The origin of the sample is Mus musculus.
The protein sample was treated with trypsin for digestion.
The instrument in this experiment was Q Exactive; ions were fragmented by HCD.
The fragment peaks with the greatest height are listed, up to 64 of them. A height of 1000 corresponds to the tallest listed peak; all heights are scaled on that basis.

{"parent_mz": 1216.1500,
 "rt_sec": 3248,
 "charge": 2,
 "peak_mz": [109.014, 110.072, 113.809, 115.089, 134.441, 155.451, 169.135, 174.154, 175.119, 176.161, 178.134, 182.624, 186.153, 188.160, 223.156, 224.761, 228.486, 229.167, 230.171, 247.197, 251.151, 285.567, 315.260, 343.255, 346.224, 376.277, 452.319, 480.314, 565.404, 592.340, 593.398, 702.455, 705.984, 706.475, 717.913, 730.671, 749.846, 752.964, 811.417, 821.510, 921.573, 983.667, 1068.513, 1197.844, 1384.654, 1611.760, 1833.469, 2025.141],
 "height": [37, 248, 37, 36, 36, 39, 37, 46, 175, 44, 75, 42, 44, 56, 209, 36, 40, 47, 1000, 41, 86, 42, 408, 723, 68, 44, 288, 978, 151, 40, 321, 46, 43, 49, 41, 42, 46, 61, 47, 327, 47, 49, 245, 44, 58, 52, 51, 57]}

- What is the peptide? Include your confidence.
  (tmt)-LHIIDVQLSDAGEYTC(cam)VLR
Confidence in the match: confident
Not ruled out: n/a

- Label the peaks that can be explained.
  110.072 → imm. H
175.119 → y1
223.156 → int(HI-CO)
230.171 → whole tag
251.151 → int(HI)
315.260 → a1
343.255 → b1
452.319 → a2
480.314 → b2
565.404 → a3
593.398 → b3
717.913 → b11++
811.417 → y6
821.510 → b5
1068.513 → y9

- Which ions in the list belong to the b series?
  b1, b2, b3, b5 and b11.

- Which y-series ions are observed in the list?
  y1, y6 and y9.

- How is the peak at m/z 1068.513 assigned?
  What appears at m/z 1068.513 is y9, namely the last 9 residues (AGEYTCVLR), charge 1+.

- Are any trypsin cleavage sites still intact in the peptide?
  Zero.